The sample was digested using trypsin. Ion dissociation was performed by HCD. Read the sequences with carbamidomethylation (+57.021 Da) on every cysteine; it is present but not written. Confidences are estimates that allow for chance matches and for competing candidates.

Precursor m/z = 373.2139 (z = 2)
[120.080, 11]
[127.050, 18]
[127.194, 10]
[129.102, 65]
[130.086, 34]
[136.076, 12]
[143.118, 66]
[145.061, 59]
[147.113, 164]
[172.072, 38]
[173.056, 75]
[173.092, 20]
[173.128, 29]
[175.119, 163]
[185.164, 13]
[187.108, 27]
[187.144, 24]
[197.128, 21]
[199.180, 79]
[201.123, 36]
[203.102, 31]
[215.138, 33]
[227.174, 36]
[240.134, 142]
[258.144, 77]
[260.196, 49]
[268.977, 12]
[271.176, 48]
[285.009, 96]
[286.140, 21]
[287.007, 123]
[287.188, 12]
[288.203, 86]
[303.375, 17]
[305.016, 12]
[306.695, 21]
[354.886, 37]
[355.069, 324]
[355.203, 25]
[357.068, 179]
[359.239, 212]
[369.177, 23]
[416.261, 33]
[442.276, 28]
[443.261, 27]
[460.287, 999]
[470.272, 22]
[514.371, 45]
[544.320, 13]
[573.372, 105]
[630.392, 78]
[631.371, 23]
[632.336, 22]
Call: DGITALR
Probability: 50%
Other contenders: DGLTAIR, 50%
The I/L forms fit the peaks equally well.
Peak annotations (first sequence): a2+ (145.061) | b2+ (173.056) | internal-TA (173.092) | y1+ (175.119) | internal-IT-CO (187.144) | internal-IT-H2O (197.128) | internal-IT (215.138) | a3+ (258.144) | y2-NH3+ (271.176) | b3+ (286.140) | y5++ (287.188) | y2+ (288.203) | y6-H2O++ (306.695) | y3+ (359.239) | b4-H2O+ (369.177) | y4-H2O+ (442.276) | y4-NH3+ (443.261) | y4+ (460.287) | y5+ (573.372) | y6+ (630.392)